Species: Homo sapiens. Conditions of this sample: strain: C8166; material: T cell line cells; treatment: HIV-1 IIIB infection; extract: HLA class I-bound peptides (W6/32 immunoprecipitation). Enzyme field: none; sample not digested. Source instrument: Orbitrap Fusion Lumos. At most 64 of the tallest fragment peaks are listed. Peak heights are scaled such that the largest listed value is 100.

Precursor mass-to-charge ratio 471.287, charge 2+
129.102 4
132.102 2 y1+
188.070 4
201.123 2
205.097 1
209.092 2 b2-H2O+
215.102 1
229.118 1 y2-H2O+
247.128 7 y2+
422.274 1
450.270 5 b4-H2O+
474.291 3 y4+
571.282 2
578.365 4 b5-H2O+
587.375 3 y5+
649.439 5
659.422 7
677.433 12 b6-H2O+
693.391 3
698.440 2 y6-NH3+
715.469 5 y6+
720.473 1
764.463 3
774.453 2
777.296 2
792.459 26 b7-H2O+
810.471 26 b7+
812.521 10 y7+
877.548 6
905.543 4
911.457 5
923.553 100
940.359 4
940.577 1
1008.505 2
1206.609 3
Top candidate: EPKLKVDL
Confidence in the match: 0.99
Lower-ranked matches: none close
Formula: C43H76N10O13 | Share of listed intensity explained: 40% | Protein's organism: Homo sapiens | Neutral mass: 940.559 Da